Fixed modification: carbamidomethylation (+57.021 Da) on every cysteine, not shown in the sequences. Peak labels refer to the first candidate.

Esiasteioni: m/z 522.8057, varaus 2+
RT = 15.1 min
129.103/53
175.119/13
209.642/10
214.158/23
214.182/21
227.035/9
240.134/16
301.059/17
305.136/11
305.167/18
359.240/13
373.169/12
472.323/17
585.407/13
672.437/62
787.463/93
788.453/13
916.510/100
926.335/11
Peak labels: y1 at 175.12; y3 at 359.24; y4 at 472.32; y5 at 585.41; y6 at 672.44; y7 at 787.46; y8 at 916.51; b3 at 373.17; b2-H2O at 240.13
Interpretation: KEDSLLLAR (confident)
PTMs: none
Theoretical neutral mass: 1043.5975 Da
Bond coverage: 7 of 8
Precursor neutral mass: 1043.597 Da

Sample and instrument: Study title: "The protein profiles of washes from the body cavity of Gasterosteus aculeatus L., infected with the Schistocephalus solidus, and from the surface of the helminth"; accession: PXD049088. Organisms in this study: Gasterosteus aculeatus and Schistocephalus solidus. Experimental condition: setting: wild-caught, freshwater lake. The protease used was trypsin. Note that the instrument was Q Exactive HF-X.